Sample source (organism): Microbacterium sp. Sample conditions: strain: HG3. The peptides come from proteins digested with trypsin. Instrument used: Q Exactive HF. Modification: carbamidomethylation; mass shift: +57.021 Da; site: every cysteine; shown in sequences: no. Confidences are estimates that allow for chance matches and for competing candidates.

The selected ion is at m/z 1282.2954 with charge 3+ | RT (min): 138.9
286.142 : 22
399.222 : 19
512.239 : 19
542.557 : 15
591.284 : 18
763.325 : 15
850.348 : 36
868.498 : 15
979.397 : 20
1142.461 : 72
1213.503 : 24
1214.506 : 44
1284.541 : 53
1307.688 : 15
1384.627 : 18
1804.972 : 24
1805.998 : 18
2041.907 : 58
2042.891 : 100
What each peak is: [(591.284, "y5"), (763.325, "y7"), (850.348, "y8"), (979.397, "y9"), (1142.461, "y10"), (1213.503, "y11"), (1284.541, "y12"), (2041.907, "y19"), (286.142, "b3"), (399.222, "b4"), (1307.688, "b12"), (512.239, "int(PAVED)")]
Ranking: {"AVDLYGAFVKDQVGQLVPAVEDFVAAYESGDDETAR": 0.90}
Calculated monoisotopic mass: 3843.8479 Da
Intensity explained: 61%
Cleavages seen: 11 of 35
Order not fixed by the main ion series: A1-D3, Y5-Q12, V13-V17, P18-V24, G30-D31, D32-R36